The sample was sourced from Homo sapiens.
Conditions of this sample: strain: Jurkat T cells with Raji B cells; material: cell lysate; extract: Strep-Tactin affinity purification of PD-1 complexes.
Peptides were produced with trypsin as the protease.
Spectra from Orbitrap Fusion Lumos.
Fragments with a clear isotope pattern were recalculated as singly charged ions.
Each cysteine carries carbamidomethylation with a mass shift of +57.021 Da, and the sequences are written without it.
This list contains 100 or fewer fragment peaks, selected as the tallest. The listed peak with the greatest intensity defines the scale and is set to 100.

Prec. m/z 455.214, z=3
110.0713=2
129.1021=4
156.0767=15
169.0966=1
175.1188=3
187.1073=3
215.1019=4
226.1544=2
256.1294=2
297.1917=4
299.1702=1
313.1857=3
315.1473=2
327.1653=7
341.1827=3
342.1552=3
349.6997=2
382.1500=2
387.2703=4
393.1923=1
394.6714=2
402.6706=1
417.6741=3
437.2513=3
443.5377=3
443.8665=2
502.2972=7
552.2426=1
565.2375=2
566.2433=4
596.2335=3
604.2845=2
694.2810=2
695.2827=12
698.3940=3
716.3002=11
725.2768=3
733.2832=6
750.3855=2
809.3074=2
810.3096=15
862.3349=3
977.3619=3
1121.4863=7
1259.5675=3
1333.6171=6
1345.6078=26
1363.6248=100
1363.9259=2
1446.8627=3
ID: NKVSEEHDVLR plus a calcium ion in place of two protons (+37.947 Da), site not determined
ID confidence: 0.40
Other candidates: none
Fragment ions:
175.1188: y1
387.2703: y3
502.2972: y4
1121.4863: y9
596.2335: b5
725.2768: b6
862.3349: b7
977.3619: b8
750.3855: y6-H2O
552.2426: y9-H2O^2
1363.6248: prec
110.0713: H immonium